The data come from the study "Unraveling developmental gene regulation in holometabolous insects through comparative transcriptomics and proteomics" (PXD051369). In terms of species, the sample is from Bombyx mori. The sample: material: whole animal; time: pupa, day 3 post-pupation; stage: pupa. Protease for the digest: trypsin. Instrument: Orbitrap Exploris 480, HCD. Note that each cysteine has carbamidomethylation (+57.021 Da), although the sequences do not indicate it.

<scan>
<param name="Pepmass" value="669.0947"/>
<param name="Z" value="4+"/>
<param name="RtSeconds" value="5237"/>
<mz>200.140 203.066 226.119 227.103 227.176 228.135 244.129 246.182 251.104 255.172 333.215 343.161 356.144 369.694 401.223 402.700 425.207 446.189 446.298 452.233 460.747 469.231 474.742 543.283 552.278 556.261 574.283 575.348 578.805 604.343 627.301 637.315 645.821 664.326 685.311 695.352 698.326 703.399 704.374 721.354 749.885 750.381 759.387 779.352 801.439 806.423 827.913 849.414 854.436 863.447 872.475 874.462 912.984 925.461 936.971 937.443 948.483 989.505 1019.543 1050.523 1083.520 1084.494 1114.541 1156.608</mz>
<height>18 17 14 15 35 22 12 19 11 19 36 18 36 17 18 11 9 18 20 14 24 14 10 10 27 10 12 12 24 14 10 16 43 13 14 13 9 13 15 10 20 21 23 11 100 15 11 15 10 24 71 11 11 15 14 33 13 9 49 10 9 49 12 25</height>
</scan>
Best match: SDKDKFQVNLDVQHFAPEEISVK (high)
PTMs: none; Monoisotopic mass: 2672.3446 Da; Explained intensity: 69%; Cleavages seen: 18 of 22; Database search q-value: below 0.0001; Protein match: Heat shock protein hsp 19.9 (Hsp19.9, Q5R1P7); Residues: 65-87; Taxon: Bombyx mori
Peak assignments: internal-QV-CO = 200.140, b2 = 203.066, internal-PE = 227.103, internal-QV = 228.135, internal-DK = 244.129, y2 = 246.182, y3 = 333.215, internal-NLD = 343.161, internal-PEE = 356.144, y7++ = 401.223, b7++ = 425.207, b4 = 446.189, y4 = 446.298, internal-PEEI = 469.231, b8++ = 474.742, b14+++ = 552.278, internal-PEEIS = 556.261, b5 = 574.283, y5 = 575.348, y10++ = 578.805, b11-NH3++ = 637.315, b11++ = 645.821, b12++ = 695.352, b6 = 721.354, y13++ = 749.885, b13-H2O++ = 750.381, b13++ = 759.387, y7 = 801.439, y14++ = 806.423, b14++ = 827.913, b7 = 849.414, y15-H2O++ = 854.436, y15++ = 863.447, y8 = 872.475, y16++ = 912.984, b16++ = 936.971, b8 = 948.483, y9 = 1019.543, b19++ = 1114.541, y10 = 1156.608